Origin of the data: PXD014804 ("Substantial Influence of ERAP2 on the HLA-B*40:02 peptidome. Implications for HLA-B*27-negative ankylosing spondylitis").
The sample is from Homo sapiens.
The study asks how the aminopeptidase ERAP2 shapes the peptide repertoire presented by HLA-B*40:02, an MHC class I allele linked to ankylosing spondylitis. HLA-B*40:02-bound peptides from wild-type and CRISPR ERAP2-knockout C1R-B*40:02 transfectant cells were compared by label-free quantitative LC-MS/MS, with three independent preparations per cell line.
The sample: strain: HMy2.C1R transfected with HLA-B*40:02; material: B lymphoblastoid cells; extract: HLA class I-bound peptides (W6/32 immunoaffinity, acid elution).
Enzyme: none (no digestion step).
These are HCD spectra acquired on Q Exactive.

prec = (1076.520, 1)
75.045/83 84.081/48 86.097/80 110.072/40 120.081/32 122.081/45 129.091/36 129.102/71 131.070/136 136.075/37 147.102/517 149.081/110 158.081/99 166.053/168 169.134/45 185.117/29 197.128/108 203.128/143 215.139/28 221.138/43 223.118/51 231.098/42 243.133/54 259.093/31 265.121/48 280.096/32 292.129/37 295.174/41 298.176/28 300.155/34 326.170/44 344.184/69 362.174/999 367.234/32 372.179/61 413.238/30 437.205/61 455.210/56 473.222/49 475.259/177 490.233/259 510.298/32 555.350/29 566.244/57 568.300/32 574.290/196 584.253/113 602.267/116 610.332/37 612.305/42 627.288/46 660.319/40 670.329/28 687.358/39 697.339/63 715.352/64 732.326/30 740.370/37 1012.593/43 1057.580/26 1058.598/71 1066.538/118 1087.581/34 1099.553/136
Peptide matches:
* EELTELPVM(+15.99) 0.99
Elemental formula: C46H77N9O18S; Intensity explained: 40%; Bond coverage: 7 of 8; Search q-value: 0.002; Residues whose order the peaks leave open: none
Identified fragments:
166.053: y(1)
265.121: y(2)
362.174: y(3)
475.259: y(4)
259.093: b(2)
372.179: b(3)
473.222: b(4)
602.267: b(5)
715.352: b(6)
298.176: y(3)-CH4SO
455.210: b(4)-H2O
584.253: b(5)-H2O
697.339: b(6)-H2O
231.098: a(2)
344.184: a(3)
687.358: a(6)
86.097: imm L/I